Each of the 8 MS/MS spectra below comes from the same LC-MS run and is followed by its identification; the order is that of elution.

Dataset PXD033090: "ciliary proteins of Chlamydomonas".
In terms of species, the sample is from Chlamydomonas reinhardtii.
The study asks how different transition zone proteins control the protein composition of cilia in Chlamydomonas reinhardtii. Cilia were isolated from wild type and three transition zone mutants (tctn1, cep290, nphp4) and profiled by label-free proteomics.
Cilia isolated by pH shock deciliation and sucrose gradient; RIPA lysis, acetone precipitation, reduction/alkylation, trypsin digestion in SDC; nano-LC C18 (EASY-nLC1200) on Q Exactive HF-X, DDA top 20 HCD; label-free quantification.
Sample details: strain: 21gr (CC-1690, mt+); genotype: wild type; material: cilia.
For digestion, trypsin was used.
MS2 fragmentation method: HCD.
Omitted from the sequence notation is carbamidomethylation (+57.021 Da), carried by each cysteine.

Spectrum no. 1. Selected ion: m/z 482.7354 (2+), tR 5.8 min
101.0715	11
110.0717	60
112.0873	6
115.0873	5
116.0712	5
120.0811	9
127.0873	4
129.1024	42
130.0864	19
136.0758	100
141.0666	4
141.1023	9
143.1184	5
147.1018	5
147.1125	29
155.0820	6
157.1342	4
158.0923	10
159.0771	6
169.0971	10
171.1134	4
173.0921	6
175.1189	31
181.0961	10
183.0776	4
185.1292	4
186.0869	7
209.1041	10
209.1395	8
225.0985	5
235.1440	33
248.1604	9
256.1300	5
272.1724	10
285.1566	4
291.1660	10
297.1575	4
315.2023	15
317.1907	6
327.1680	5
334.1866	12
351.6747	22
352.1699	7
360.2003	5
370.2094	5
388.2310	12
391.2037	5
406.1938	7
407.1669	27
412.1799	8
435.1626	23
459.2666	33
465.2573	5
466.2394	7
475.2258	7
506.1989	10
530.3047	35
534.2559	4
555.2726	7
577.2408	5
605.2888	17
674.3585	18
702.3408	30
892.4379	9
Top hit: (-17.03)-QADHAAAAAR (almost certain)
Peak labels: imm. Q 101.07; imm. H 110.07; imm. R-NH3 112.09; a2 155.08; y1-NH3 158.09; y1 175.12; b2 183.08; int AAAA 285.16; y3 317.19; y7²⁺ 334.19; y4 388.23; a4 407.17; b4 435.16; y5 459.27; b5 506.20; y6 530.30; b6 577.24

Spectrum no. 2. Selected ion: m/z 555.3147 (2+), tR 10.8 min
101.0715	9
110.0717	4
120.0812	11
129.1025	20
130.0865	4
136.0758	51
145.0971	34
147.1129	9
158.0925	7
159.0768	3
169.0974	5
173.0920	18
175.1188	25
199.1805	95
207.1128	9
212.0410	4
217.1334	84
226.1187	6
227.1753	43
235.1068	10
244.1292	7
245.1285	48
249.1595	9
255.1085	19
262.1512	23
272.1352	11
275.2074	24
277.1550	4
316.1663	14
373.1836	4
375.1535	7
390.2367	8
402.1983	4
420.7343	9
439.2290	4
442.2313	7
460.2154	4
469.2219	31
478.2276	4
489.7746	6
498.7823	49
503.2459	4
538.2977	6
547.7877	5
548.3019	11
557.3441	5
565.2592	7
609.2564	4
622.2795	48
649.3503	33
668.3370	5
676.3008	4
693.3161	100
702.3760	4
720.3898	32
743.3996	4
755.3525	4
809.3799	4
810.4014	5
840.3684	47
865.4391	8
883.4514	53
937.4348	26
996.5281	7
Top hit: LLYATGTDKK (almost certain)
Peak labels: y1-H2O 129.10; y1-NH3 130.09; imm. Y 136.08; y1 147.11; a2 199.18; b2 227.18; y2 275.21; int TGTD 375.15; b3 390.24; int GTDK 402.20; y8²⁺ 442.23; y5 548.30; y6 649.35; b7-H2O 702.38; b7 720.39; y8-H2O 865.44; y8 883.45; y9 996.53

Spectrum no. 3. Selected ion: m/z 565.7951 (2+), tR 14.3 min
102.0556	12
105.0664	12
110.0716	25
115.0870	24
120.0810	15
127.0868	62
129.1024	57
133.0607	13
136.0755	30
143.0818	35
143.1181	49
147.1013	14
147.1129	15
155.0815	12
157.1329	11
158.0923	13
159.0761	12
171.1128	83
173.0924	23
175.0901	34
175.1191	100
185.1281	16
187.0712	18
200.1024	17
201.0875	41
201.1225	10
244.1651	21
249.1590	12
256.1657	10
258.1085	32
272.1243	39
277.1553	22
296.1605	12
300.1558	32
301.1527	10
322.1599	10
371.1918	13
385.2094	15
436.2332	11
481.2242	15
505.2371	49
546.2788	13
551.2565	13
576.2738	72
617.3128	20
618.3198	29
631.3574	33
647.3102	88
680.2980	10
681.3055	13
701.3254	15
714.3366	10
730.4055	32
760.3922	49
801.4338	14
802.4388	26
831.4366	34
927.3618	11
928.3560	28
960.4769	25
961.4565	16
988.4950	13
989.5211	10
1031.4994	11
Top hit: VAEALAAGGTDR (almost certain)
Peak labels: imm. E 102.06; a2 143.12; y1-NH3 158.09; b2 171.11; y1 175.12; int AAG 200.10; int ALA 256.17; int AEA 272.12; b3 300.16; b4 371.19; int AEAL 385.21; y5 505.24; y6 576.27; y7 647.31; y8 760.39; y9 831.44; y10 960.48

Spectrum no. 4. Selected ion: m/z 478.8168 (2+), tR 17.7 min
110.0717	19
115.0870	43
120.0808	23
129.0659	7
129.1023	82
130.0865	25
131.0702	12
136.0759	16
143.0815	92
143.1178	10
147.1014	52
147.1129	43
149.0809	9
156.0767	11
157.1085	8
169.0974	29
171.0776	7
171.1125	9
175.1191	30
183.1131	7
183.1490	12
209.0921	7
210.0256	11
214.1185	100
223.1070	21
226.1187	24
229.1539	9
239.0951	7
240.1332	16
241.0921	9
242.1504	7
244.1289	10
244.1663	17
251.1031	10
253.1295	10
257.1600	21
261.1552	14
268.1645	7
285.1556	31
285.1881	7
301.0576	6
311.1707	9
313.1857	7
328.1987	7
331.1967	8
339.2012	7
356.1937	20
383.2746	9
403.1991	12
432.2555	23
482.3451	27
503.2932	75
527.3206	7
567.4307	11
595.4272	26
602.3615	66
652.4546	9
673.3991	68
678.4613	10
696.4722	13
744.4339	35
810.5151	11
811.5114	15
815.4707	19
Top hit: RIIVLTNK (highly likely)
Peak labels: y1-H2O 129.10; y1-NH3 130.09; y1 147.11; y2-NH3 244.13; y2 261.16; b3 383.27; b4 482.35; a5 567.43; b5 595.43; b6-H2O 678.46; b6 696.47; b7 810.52

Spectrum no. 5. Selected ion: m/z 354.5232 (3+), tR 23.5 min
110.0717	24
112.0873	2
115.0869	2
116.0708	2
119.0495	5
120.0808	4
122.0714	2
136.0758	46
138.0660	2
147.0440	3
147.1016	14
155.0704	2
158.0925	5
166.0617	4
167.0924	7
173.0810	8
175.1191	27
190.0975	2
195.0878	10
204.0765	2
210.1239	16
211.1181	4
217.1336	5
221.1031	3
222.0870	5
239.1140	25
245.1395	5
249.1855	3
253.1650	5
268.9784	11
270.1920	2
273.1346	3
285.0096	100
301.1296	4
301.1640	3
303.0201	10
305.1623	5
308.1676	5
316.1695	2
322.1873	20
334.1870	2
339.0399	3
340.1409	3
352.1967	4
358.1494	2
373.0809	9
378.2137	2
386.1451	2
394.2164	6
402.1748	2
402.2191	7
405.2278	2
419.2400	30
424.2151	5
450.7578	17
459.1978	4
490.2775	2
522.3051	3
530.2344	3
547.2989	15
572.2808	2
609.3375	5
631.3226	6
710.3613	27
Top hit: LTHYGAPFR (almost certain)
Peak labels: imm. H 110.07; imm. R-NH3 112.09; imm. F 120.08; imm. Y 136.08; y1-NH3 158.09; y1 175.12; y3²⁺ 210.12; int TH-CO 211.12; int TH-H2O 221.10; int TH 239.11; int HY-CO 273.13; int HY 301.13; y2-NH3 305.16; y2 322.19; b3-H2O 334.19; b3 352.20; int HYG 358.15; int THY 402.17; y3 419.24; y7²⁺ 424.22; int THYG 459.20; y4 490.28; y5 547.30; b5 572.28; y6 710.36

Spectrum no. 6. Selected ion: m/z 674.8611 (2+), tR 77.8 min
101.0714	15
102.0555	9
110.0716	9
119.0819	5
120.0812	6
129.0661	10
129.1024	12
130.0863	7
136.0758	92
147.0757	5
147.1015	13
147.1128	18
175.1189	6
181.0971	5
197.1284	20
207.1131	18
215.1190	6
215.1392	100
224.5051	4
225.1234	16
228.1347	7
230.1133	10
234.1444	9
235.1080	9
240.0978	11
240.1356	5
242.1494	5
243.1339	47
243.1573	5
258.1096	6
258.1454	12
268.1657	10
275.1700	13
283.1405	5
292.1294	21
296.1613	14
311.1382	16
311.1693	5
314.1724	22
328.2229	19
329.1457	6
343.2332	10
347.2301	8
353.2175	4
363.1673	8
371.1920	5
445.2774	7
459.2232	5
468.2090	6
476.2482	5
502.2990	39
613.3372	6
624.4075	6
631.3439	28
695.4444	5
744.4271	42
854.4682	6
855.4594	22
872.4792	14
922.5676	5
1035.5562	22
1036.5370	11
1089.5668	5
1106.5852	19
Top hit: ELAYQIEGGLQK (almost certain)
Peak labels: imm. Q 101.07; a1 102.06; y1-H2O 129.10; y1-NH3 130.09; imm. Y 136.08; y1 147.11; int AY-CO 207.11; a2 215.14; b2-H2O 225.12; int GGL 228.13; int AY 235.11; int QI 242.15; b2 243.13; y2-NH3 258.15; y2 275.17; int YQ 292.13; b3-H2O 296.16; b3 314.17; int AYQ 363.17; int QIE 371.19; y4 445.28; b4-H2O 459.22; int LAYQ 476.25; y5 502.30; y6-H2O 613.34; y6 631.34; y7 744.43; y8-H2O 854.47; y8-NH3 855.46; y8 872.48; y9 1035.56; y10-NH3 1089.57; y10 1106.59

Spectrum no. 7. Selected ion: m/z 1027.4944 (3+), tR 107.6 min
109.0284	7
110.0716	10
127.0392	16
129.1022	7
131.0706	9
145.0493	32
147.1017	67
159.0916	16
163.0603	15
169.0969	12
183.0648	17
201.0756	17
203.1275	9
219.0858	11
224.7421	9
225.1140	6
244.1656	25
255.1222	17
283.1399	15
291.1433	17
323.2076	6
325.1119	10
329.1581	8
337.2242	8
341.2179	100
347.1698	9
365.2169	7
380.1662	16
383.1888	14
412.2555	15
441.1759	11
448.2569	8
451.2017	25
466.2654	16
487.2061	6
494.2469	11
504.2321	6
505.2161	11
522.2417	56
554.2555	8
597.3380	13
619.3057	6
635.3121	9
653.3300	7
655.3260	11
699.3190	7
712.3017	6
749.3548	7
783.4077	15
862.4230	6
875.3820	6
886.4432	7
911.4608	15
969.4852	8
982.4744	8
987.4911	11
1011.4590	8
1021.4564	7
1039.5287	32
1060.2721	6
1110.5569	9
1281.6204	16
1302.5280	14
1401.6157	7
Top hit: GNHAAAPPGITPANAGWDTGNAGAGAWGQAPPK (almost certain)
Peak labels: imm. H 110.07; y1-H2O 129.10; imm. W 159.09; int AP 169.10; y2 244.17; int PAN 283.14; y3-H2O 323.21; y3 341.22; int PPGI 365.22; b4 380.17; y4 412.26; b5 451.20; int PPGIT 466.27; b11²⁺ 494.25; b6-H2O 504.23; b6-NH3 505.22; b6 522.24; y6 597.34; b7 619.31; b14²⁺ 635.31; b8-NH3 699.32; y16²⁺ 749.35; y7 783.41; b10 886.44; y9 911.46; b11-H2O 969.49; b11 987.49; b22²⁺ 1021.46; y11 1039.53; y12 1110.56; y14 1281.62

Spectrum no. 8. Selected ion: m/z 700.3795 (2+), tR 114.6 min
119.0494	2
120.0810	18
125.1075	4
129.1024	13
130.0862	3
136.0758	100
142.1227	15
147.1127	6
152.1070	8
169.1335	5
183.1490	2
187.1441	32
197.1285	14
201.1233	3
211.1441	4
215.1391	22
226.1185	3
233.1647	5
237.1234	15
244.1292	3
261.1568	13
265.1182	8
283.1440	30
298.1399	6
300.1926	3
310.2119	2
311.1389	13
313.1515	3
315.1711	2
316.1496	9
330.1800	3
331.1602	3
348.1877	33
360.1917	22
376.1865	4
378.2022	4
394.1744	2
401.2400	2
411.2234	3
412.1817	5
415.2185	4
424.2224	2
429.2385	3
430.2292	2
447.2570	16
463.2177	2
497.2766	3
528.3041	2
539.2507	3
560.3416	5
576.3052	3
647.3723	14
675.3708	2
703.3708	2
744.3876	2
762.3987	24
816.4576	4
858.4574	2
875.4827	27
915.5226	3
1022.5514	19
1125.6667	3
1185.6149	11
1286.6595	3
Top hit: LTYFLDSLVSNK (almost certain)
Peak labels: imm. F 120.08; y1-H2O 129.10; y1-NH3 130.09; imm. Y 136.08; y1 147.11; a2 187.14; b2-H2O 197.13; int SL 201.12; b2 215.14; int TY-CO 237.12; y2-NH3 244.13; y2 261.16; int TY 265.12; int YF-CO 283.14; int LDS-H2O 298.14; int SLV 300.19; int YF 311.14; int LDS 316.15; y3-H2O 330.18; y3-NH3 331.16; y3 348.19; b3-H2O 360.19; int FLD 376.19; b3 378.20; int DSLV 415.22; int YFL 424.22; y4-NH3 430.23; y4 447.26; int FLDS 463.22; int YFLD 539.25; y5 560.34; y6 647.37; y7-H2O 744.39; y7 762.40; y8-NH3 858.46; y8 875.48; y9 1022.55; y10 1185.61; y11 1286.66